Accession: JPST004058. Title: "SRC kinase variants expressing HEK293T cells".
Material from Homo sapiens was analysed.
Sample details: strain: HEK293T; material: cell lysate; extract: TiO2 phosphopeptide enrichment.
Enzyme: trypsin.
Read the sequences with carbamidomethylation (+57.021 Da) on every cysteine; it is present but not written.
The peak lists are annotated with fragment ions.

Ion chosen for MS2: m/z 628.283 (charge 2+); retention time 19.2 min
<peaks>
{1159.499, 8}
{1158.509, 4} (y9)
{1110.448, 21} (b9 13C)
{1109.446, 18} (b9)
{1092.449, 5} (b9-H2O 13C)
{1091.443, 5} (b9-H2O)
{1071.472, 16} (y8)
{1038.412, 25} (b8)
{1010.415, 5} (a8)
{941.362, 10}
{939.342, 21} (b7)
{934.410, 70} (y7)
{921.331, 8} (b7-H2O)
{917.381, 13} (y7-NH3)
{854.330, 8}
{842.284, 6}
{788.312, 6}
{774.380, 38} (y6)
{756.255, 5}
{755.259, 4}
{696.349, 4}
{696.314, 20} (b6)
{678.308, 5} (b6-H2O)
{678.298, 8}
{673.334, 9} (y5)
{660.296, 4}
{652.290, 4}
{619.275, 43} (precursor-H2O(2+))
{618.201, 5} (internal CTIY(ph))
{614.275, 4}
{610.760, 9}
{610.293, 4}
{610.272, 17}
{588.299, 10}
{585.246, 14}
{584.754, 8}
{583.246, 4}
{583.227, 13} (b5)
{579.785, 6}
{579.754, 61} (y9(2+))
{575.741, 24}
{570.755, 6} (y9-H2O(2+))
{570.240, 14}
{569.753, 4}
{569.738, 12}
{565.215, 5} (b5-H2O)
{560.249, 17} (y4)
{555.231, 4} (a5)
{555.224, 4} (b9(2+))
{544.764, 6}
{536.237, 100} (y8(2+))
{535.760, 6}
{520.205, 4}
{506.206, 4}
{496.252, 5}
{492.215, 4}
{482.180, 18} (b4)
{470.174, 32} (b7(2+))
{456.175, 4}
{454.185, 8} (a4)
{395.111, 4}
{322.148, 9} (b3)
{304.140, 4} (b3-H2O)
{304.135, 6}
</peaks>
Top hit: PSHCTIY(ph)VAK (99%)
Calculated monoisotopic mass: 1254.5468 Da; Explained intensity: 72%; Organism: Homo sapiens; Neutral mass: 1254.551 Da